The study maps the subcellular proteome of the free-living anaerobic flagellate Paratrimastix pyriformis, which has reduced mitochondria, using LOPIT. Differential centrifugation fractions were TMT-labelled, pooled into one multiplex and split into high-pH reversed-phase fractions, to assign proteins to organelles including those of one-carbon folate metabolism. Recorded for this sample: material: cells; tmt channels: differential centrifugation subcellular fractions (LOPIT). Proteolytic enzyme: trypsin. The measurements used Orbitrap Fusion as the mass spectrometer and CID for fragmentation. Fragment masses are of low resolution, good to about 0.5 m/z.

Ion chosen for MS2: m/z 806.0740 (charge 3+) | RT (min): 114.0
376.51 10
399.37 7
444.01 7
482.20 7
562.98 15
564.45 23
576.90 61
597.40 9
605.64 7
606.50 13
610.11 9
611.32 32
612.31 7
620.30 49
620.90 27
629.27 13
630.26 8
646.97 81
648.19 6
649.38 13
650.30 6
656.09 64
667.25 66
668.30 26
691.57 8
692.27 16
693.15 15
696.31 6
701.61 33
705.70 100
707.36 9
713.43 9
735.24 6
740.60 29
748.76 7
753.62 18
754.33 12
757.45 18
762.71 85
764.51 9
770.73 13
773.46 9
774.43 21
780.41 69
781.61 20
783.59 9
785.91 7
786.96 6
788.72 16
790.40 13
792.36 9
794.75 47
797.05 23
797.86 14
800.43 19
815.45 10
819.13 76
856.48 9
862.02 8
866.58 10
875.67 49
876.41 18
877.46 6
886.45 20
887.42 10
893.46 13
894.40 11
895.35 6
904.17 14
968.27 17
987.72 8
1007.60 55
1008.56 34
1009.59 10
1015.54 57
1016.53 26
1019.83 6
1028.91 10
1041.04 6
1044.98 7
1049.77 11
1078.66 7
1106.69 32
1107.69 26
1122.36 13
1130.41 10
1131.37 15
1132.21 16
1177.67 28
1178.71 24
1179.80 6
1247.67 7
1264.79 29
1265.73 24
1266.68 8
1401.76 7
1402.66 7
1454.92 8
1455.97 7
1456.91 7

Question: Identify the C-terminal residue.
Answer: Arginine [R].

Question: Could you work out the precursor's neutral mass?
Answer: 2415.200 Da, found by subtracting 1.00728 from the m/z and multiplying the difference by 3.

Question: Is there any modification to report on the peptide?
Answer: Yes, this peptide carries a TMT 6/10/11-plex tag on the N-terminus.

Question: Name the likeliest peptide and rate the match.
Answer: [TMT6plex]-MGPNWAEHSAVNLLGQYGSR (0.99)

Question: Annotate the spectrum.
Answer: 482.20 -> y4+ | 576.90 -> b8++ | 611.32 -> b4-H2O+ | 620.30 -> b9++ | 646.97 -> b10-H2O++ | 649.38 -> y6-H2O+ | 656.09 -> b10++ | 667.25 -> y6+ or y18+++ | 701.61 -> y13++ | 705.70 -> b11++ | 753.62 -> b12-H2O++ | 762.71 -> b12++ | 780.41 -> y7+ | 781.61 -> y7+ iso1 | 800.43 -> precursor-H2O+++ | 815.45 -> b5+ | 819.13 -> b13++ | 866.58 -> b14-H2O++ | 875.67 -> b14++ | 886.45 -> b6+ | 887.42 -> b6+ iso1 | 893.46 -> y8+ | 904.17 -> b15++ | 968.27 -> b16++ | 1007.60 -> y9+ | 1008.56 -> y9+ iso1 | 1015.54 -> b7+ | 1016.53 -> b7+ iso1 | 1049.77 -> b17++ | 1106.69 -> y10+ | 1107.69 -> y10+ iso1 | 1177.67 -> y11+ | 1178.71 -> y11+ iso1 | 1247.67 -> y12-NH3+ | 1264.79 -> y12+ | 1265.73 -> y12+ iso1 | 1401.76 -> y13+ | 1402.66 -> y13+ iso1

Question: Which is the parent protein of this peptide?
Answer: Histidinol-phosphate aminotransferase (PAPYR_5272, A0ABQ8UK18), residues 175 to 194.

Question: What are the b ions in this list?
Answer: b5, b6, b7, b8, b9, b10, b11, b12, b13, b14, b15, b16 and b17.

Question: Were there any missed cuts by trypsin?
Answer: Missed cleavages: none.